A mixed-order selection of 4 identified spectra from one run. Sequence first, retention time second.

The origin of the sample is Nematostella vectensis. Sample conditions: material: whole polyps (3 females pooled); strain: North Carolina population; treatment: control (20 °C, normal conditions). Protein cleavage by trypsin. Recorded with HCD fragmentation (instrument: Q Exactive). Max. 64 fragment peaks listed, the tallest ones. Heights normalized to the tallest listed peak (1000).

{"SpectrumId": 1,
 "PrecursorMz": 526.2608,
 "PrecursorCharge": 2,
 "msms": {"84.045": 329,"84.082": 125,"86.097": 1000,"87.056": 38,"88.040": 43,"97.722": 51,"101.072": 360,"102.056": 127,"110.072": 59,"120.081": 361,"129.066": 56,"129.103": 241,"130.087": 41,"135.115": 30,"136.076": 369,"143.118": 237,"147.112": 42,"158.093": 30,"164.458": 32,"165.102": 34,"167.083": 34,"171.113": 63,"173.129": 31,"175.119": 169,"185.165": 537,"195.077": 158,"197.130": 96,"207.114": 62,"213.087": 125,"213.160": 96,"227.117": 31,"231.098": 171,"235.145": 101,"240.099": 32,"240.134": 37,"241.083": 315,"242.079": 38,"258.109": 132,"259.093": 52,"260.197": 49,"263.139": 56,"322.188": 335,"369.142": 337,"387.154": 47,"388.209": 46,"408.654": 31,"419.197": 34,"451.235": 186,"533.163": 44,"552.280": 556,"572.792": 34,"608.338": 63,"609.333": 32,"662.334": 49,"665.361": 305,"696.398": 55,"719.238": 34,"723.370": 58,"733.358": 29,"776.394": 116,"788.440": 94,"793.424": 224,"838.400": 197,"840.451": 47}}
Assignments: 175.119 -> y1 +R, 322.188 -> y2 +F, 451.235 -> y3 +E, 552.280 -> y4 +T, 665.361 -> y5 +L, 793.424 -> y6 +Q, 259.093 -> b2 +EE, 387.154 -> b3 +Q, 158.093 -> y1-NH3, 776.394 -> y6-NH3, 388.209 -> y6-H2O++, 241.083 -> b2-H2O, 369.142 -> b3-H2O, 102.056 -> a1, 231.098 -> a2, 240.099 -> int(EQ-H2O), 258.109 -> int(EQ), 84.045 -> imm. E-H2O, 86.097 -> imm. L/I, 101.072 -> imm. Q, 120.081 -> imm. F
Proposed peptides:
1) EEQLTEFR - 0.99
Eluted at 53.7 min

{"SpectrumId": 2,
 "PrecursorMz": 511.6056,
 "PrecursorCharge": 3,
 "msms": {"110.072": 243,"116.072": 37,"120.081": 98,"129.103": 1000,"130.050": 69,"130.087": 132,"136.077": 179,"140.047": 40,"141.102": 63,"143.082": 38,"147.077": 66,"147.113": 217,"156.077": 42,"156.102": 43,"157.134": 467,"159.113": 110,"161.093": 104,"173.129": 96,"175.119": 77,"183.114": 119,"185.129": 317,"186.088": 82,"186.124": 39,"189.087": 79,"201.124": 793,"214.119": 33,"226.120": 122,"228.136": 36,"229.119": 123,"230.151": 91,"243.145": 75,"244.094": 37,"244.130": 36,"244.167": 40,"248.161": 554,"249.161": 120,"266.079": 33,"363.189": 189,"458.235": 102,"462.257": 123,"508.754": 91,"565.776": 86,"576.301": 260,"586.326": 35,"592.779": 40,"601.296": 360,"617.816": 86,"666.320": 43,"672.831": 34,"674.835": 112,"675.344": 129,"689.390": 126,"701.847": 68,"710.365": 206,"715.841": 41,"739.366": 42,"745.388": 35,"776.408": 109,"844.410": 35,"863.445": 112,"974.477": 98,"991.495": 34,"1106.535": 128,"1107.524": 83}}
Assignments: 147.113 -> y1 +K, 248.161 -> y2 +T, 363.189 -> y3 +D, 462.257 -> y4 +V, 576.301 -> y5 +N, 689.390 -> y6 +L, 776.408 -> y7 +S, 863.445 -> y8 +S, 991.495 -> y9 +Q, 1106.535 -> y10 +D, 617.816 -> y11++ +K, 674.835 -> y12++ +N, 710.365 -> y13++ +A, 185.129 -> b2 +LA, 844.410 -> b8, 129.103 -> y1-H2O, 130.087 -> y1-NH3, 230.151 -> y2-H2O, 116.072 -> y2-NH3++, 974.477 -> y9-NH3, 666.320 -> y12-NH3++, 701.847 -> y13-NH3++, 739.366 -> b7-H2O, 157.134 -> a2, 173.129 -> int(SL-CO), 183.114 -> int(SL-H2O), 186.088 -> int(AN), 186.124 -> int(NV-CO), 201.124 -> int(SL), 214.119 -> int(NV), 228.136 -> int(LN), 243.145 -> int(NK), 244.094 -> int(DQ), 244.130 -> int(KD)
Proposed peptides:
1) LANKDQSSLNVDTK - 0.99
Eluted at 37.2 min

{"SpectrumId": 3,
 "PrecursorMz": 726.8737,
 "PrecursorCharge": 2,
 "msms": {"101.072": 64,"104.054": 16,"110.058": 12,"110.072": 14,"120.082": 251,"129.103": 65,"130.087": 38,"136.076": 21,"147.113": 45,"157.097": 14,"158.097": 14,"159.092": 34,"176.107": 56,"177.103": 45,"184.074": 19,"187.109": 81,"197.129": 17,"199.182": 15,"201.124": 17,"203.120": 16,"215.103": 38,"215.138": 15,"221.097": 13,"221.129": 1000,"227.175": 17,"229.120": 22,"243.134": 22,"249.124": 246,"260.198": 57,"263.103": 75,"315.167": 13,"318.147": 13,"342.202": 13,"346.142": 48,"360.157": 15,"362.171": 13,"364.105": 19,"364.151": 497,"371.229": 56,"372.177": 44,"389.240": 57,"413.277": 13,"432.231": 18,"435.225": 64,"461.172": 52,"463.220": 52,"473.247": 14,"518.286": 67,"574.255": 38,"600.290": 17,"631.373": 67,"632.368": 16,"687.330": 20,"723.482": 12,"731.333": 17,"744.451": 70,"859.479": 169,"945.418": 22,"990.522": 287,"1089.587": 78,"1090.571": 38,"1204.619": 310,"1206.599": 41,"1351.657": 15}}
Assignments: 147.113 -> y1 +K, 260.198 -> y2 +L, 389.240 -> y3 +E, 518.286 -> y4 +E, 631.373 -> y5 +I, 744.451 -> y6 +I, 859.479 -> y7 +D, 990.522 -> y8 +M, 1089.587 -> y9 +V, 1204.619 -> y10 +D, 249.124 -> b2 +TF, 364.151 -> b3 +D, 463.220 -> b4 +V, 129.103 -> y1-H2O, 130.087 -> y1-NH3, 371.229 -> y3-H2O, 346.142 -> b3-H2O, 221.129 -> a2, 435.225 -> a4, 187.109 -> int(DV-CO), 199.182 -> int(II-CO), 201.124 -> int(DI-CO), 215.103 -> int(DV), 215.138 -> int(IE-CO), 227.175 -> int(II), 229.120 -> int(DI), 243.134 -> int(IE), 263.103 -> int(FD), 342.202 -> int(DII), 360.157 -> int(MDI), 362.171 -> int(FDV), 372.177 -> int(IEE), 461.172 -> int(DVMD), 473.247 -> int(MDII), 104.054 -> imm. M, 120.082 -> imm. F
Proposed peptides:
1) TFDVMDIIEELK - 0.99
Eluted at 153.5 min

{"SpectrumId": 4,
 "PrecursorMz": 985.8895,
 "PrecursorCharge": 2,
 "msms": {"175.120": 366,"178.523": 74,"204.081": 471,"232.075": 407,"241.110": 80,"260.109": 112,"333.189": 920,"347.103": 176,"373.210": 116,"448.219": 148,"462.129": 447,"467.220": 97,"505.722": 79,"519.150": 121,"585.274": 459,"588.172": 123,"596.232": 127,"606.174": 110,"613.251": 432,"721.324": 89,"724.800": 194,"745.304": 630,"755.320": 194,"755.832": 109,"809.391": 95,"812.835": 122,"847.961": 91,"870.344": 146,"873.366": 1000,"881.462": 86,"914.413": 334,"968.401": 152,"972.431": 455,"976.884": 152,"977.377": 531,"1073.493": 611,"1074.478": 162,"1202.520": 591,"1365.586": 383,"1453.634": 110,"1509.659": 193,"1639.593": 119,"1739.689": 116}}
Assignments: 175.120 -> y1 +R, 333.189 -> y3 +GT, 448.219 -> y4 +D, 585.274 -> y5 +H, 745.304 -> y6 +C(cam), 873.366 -> y7 +Q, 972.431 -> y8 +V, 1073.493 -> y9 +T, 1202.520 -> y10 +E, 1365.586 -> y11 +Y, 755.320 -> y13++ +GS, 812.835 -> y14++ +D, 1739.689 -> y15 +D, 870.344 -> y15++, 232.075 -> b2 +C(cam)A, 347.103 -> b3 +D, 462.129 -> b4 +D, 519.150 -> b5 +G, 606.174 -> b6 +S, 588.172 -> b6-H2O, 204.081 -> a2, 976.884 -> precursor-H2O++, 977.377 -> precursor-NH3++
Proposed peptides:
1) C(cam)ADDGSYETVQC(cam)HDGTR - 0.99
Eluted at 40.0 min